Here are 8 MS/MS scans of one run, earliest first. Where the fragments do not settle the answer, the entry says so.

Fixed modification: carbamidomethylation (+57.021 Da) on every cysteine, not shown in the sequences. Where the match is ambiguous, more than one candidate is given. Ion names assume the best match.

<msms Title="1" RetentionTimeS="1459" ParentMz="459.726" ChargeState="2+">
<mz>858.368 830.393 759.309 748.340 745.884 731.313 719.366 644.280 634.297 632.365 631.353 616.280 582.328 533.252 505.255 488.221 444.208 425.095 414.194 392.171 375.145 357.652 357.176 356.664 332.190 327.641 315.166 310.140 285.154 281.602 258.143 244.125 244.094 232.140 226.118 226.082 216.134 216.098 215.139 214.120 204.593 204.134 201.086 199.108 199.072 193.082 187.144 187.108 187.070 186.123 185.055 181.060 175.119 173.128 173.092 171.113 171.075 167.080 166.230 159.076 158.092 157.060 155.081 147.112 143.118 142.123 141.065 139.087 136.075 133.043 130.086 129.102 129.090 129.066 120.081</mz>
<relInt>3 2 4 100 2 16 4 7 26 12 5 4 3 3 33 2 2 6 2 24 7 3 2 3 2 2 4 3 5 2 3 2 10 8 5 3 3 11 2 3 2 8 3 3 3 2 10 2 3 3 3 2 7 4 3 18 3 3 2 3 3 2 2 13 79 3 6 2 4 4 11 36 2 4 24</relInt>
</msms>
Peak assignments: 748.34 y6, 143.12 a2, 505.26 y4, 634.30 y5, 392.17 y3, 171.11 b2, 731.31 y6-NH3, 216.10 int(NE-CO), 244.09 int(NE), 232.14 y2, 175.12 y1, 375.15 y3-NH3, 285.15 b3, 133.04 imm C(cam), 616.28 y5-H2O, 214.12 int(VN), 226.08 int(NE-H2O), 158.09 y1-NH3, 186.12 int(VN-CO), 357.18 int(NEL), 414.19 b4
Best match: AVNELCGR, very high, 99%
Intensity explained: 59%
Observed mass: 917.437 Da
Order not shown by the fragments: A1-V2

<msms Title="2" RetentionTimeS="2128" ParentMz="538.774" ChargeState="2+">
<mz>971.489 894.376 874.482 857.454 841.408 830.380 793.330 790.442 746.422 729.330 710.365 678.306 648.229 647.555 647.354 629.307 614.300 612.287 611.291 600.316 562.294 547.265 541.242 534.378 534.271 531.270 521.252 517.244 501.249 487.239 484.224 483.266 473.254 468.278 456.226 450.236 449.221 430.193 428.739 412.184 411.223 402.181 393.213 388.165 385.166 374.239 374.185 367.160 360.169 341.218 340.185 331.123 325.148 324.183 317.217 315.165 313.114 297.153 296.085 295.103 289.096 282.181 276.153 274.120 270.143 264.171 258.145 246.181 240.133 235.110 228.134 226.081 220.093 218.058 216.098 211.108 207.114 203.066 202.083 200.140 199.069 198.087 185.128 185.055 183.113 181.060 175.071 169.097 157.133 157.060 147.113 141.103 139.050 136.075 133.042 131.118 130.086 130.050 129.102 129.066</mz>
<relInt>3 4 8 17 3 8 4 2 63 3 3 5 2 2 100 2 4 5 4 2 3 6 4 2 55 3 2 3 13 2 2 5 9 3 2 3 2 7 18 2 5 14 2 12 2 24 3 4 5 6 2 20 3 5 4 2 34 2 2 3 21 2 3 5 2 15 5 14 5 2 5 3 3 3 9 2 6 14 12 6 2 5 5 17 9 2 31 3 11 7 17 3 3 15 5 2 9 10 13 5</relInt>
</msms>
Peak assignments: 647.35 y6, 746.42 y7, 534.27 y5, 313.11 b3-H2O, 175.07 a2, 374.24 y4, 289.10 int(CGA), 331.12 b3, 147.11 y1, 185.06 b2-H2O, 857.45 y8-NH3, 402.18 int(LCGA), 203.07 b2, 246.18 y2, 129.10 y1-H2O, 501.25 int(QVLC), 388.17 int(CGAV), 216.10 int(SQ), 130.09 y1-NH3, 874.48 y8, 430.19 b4, 341.22 int(QVL), 200.14 int(QV-CO), 133.04 imm C(cam), 198.09 int(SQ-H2O), 274.12 int(LC), 129.07 int(GA), 324.18 y6²⁺, 228.13 int(QV), 317.22 y3, 218.06 int(CG), 517.24 y5-NH3, 412.18 b4-H2O, 315.17 int(SQV), 297.15 int(SQV-H2O)
Best match: DSQVLCGAVK, very high, 99%
Intensity explained: 67%
Observed mass: 1075.533 Da
Order not shown by the fragments: D1-S2

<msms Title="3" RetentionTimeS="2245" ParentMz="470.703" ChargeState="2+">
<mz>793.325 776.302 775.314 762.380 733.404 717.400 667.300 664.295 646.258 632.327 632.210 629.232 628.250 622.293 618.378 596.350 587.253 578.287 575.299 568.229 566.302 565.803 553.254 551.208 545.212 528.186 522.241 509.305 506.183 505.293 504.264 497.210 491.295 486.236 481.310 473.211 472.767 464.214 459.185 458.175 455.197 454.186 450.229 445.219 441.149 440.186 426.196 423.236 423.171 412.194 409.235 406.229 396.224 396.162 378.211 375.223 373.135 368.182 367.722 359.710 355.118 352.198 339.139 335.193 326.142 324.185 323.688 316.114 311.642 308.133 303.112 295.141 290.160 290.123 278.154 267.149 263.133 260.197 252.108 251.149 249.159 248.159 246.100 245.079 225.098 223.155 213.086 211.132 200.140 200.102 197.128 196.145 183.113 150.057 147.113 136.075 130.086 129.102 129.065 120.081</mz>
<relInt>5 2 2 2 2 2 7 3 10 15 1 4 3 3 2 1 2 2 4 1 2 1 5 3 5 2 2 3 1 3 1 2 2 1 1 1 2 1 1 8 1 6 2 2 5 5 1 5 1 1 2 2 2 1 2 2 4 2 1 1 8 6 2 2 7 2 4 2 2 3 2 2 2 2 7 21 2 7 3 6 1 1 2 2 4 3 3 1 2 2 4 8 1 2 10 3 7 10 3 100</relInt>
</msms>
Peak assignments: 120.08 imm F, 267.15 a2, 646.26 y6, 458.18 y4, 326.14 int(TSH), 440.19 int(TSHN), 441.15 y4-NH3, 793.33 y7, 545.21 y5, 629.23 y6-NH3, 308.13 int(TSH-H2O), 628.25 y6-H2O, 775.31 y7-H2O, 295.14 b2, 776.30 y7-NH3, 528.19 y5-NH3, 303.11 y3-H2O, 150.06 y1, 339.14 int(SHN), 396.16 int(SHNG), 473.21 int(FTSH)
Best match: FFTSHNGM, moderate, 75%
Observed mass: 939.391 Da

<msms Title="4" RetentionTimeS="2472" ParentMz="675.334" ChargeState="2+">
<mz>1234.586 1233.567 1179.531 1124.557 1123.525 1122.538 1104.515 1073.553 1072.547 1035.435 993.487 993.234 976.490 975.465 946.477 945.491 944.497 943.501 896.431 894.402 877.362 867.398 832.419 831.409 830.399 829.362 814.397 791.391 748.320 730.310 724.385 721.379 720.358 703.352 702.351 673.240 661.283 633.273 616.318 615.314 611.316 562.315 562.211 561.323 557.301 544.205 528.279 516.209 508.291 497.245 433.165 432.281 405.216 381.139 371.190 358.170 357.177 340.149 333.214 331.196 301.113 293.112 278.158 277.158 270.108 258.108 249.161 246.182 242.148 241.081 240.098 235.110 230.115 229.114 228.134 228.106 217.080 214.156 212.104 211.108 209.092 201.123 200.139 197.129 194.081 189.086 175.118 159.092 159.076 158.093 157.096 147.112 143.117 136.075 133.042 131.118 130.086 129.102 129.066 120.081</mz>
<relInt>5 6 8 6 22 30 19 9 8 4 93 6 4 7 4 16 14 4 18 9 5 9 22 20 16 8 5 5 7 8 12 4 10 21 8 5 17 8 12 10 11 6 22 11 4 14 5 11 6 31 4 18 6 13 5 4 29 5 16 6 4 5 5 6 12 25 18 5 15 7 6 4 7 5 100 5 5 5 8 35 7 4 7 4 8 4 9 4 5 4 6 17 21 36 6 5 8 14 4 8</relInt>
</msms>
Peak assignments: 228.13 b2, 993.49 y9, 136.08 imm Y, 211.11 b2-NH3, 497.25 y9²⁺, 1122.54 y10, 357.18 b3, 258.11 int(QE), 562.21 int(PGDYE), 1104.52 y10-H2O, 432.28 y4, 896.43 y8, 147.11 y1, 661.28 int(PGDYEV), 333.21 y3, 129.10 y1-H2O, 724.39 y6, 270.11 int(PGD), 561.32 y5, 130.09 y1-NH3, 230.12 int(QE-CO), 200.14 a2, 975.47 y9-H2O, 1233.57 y11-NH3, 240.10 int(QE-H2O), 293.11 int(YE), 340.15 b3-NH3, 246.18 y2
Best match: VQEPGDYEVSVK, very high, 99%
Intensity explained: 51%
Observed mass: 1348.653 Da
Order not shown by the fragments: V1-Q2, G5-D6

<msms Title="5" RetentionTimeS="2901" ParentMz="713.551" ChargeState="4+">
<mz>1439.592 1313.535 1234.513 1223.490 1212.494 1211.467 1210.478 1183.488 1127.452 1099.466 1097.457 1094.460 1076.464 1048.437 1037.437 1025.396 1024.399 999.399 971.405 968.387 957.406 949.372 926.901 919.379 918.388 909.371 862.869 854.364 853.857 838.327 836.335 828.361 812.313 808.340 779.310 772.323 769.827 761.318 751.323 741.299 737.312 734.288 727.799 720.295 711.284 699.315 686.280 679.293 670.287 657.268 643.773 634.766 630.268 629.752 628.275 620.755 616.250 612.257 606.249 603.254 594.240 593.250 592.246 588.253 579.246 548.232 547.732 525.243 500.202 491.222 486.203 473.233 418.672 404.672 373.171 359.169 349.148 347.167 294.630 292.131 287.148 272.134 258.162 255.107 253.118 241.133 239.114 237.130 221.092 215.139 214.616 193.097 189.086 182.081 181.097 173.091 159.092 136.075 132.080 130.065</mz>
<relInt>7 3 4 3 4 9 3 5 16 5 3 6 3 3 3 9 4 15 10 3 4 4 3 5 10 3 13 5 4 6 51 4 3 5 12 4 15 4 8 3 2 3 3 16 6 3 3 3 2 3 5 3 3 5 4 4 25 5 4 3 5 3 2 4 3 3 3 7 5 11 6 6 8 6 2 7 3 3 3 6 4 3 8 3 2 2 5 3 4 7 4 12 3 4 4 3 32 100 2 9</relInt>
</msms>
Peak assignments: 136.08 imm Y, 836.34 b7, 159.09 imm W, 616.25 b5, 1127.45 b9, 720.30 y12²⁺, 999.40 b8, 769.83 y13²⁺, 862.87 y14²⁺, 193.10 int(YG-CO), 779.31 b6, 491.22 y4, 918.39 y15-NH3²⁺, 971.41 a8, 418.67 b7²⁺, 751.32 a6, 359.17 b3, 1439.59 y12, 292.13 int(YQ), 711.28 y12-H2O²⁺, 1094.46 y9, 1099.47 a9, 239.11 int(HT), 854.36 y14-H2O²⁺ 13C, 808.34 a7, 500.20 b8²⁺, 612.26 y10²⁺, 221.09 int(YG), 628.28 y5, 828.36 y7, 957.41 y8, 182.08 y1, 588.25 a5, 853.86 y14-H2O²⁺, 699.32 y6, 1313.54 b10, 548.23 y9²⁺ 13C, 272.13 b2, 547.73 y9²⁺, 657.27 b10²⁺, 349.15 int(GYQ), 1223.49 y10, 926.90 y15²⁺, 255.11 b2-NH3, 603.25 y10-H2O²⁺, 1076.46 y9-H2O, 173.09 int(TA), 253.12 y2
Best match: DRSPCYGYQWVSEEHEEAHHTAY, very high, 99%
Intensity explained: 69%
Observed mass: 2850.175 Da
Order not shown by the fragments: D1-R2, P4-C5, S12-E13, H20-T21

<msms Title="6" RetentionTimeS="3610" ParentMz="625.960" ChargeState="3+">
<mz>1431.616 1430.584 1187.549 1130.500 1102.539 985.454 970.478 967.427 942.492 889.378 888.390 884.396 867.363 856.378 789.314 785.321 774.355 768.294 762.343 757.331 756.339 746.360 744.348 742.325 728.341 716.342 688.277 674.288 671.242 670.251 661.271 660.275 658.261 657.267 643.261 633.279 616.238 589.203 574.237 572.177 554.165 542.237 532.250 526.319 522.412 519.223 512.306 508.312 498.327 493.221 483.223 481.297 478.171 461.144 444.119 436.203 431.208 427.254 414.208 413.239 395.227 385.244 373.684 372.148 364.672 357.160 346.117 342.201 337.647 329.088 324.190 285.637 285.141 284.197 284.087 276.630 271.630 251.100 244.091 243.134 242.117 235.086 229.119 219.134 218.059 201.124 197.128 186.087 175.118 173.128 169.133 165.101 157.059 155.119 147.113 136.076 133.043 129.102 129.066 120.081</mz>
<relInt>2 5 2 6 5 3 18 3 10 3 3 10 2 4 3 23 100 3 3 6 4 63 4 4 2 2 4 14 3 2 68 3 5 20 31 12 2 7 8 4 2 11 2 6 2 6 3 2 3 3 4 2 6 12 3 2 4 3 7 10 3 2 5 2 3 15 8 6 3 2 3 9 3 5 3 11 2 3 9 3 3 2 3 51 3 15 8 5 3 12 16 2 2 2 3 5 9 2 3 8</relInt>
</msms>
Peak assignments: 774.36 b6, 661.27 b5, 746.36 y7, 219.13 y2, 643.26 b5-H2O, 657.27 int(PVCGQD), 970.48 b8, 169.13 int(PV-CO), 357.16 int(PVC), 201.12 y2-H2O, 461.14 int(CGQD), 633.28 a5, 542.24 int(PVCGQ), 244.09 int(QD), 133.04 imm C(cam), 346.12 int(CGQ), 197.13 int(PV), 574.24 b4, 414.21 b3, 1130.50 b9, 757.33 b6-NH3, 186.09 int(GQ), 1102.54 y10, 756.34 b6-H2O, 218.06 int(CG), 888.39 y8-H2O, 889.38 y8-NH3, 372.15 int(QDQ), 1187.55 b10, 436.20 b7²⁺
Best match: RQECSIPVCGQDQVTV, very high, 99%
Intensity explained: 63%
Observed mass: 1874.858 Da
Order not shown by the fragments: R1-E3, Q11-V14, T15-V16

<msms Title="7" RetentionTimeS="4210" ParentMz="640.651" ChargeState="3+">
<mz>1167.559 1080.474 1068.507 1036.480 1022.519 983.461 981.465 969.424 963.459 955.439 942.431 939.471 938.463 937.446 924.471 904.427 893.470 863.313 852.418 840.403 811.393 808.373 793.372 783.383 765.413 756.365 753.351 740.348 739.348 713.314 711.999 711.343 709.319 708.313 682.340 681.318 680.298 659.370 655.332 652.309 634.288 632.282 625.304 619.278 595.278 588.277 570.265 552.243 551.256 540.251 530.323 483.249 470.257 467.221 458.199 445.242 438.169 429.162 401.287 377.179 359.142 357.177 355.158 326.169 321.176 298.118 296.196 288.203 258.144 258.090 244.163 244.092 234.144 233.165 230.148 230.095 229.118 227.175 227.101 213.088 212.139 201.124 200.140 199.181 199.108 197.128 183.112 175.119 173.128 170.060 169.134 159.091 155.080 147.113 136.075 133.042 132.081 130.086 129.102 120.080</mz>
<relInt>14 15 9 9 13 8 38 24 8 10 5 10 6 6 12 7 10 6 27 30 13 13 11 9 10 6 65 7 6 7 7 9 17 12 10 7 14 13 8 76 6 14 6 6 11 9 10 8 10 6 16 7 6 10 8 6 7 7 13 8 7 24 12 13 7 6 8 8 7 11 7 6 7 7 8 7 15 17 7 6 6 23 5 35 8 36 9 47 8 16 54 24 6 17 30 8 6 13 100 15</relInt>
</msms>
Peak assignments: 652.31 y5, 753.35 y6, 175.12 y1, 981.47 y8, 199.18 a2, 840.40 b8, 136.08 imm Y, 852.42 y7, 227.18 b2, 355.16 int(PEQ), 595.28 y4, 939.47 b9, 467.22 y3, 783.38 b7, 1068.51 b10, 655.33 b6, 377.18 y6²⁺, 963.46 y8-H2O, 296.20 b3-H2O, 258.14 int(VTG), 429.16 int(SDPE), 634.29 y5-H2O
Best match: LLSDPEQGVEVTGQYER, very high, 99%
Intensity explained: 34%
Observed mass: 1918.931 Da
Order not shown by the fragments: S3-E6, Y15-E16

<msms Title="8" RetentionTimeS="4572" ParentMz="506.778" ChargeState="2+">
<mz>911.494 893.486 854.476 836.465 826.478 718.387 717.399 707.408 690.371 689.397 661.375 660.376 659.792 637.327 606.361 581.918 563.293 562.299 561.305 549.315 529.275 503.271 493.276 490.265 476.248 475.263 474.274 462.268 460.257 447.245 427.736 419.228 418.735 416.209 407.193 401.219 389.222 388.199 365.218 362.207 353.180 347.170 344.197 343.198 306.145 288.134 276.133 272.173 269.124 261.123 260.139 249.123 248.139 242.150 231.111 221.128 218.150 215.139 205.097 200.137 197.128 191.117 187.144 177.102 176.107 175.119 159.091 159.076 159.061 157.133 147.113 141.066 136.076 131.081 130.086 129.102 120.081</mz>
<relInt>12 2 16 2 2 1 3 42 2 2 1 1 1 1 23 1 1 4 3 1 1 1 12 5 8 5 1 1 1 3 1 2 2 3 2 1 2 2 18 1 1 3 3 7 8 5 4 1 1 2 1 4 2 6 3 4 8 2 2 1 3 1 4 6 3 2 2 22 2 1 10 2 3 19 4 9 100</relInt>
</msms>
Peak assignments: 120.08 imm F, 707.41 y6, 606.36 y5, 159.08 b2, 131.08 a2, 365.22 y3, 854.48 y7, 493.28 y4, 911.49 y8, 147.11 y1, 129.10 y1-H2O, 476.25 y4-NH3, 306.15 b3, 218.15 y2, 343.20 int(TLQ), 242.15 int(LQ), 177.10 int(GF-CO), 475.26 y4-H2O, 288.13 b3-H2O, 490.27 int(FTLQ), 130.09 y1-NH3, 187.14 int(TL-CO), 221.13 int(FT-CO), 276.13 int(QF), 249.12 int(FT), 447.25 y8-H2O²⁺, 197.13 int(TL-H2O), 231.11 int(FT-H2O), 344.20 int(FTL-H2O), 347.17 int(QFA), 205.10 int(GF), 836.47 y7-H2O, 215.14 int(TL), 141.07 b2-H2O, 689.40 y6-H2O, 418.74 y7-H2O²⁺, 248.14 int(QF-CO), 893.49 y8-H2O, 407.19 b4, 419.23 y7-NH3²⁺, 460.26 int(LQFA), 362.21 int(FTL), 200.14 y2-H2O
Best match: TGFTLQFAK, very high, 99%
Intensity explained: 88%
Observed mass: 1011.541 Da
Order not shown by the fragments: none

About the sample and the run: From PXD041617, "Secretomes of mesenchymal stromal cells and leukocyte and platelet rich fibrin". Derived from Homo sapiens. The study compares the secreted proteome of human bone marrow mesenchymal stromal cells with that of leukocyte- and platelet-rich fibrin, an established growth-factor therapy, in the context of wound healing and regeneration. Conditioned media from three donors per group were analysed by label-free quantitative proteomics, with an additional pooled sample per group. Enzyme used for proteolysis: trypsin. Mass spectrometer LTQ Orbitrap Elite, fragmentation HCD.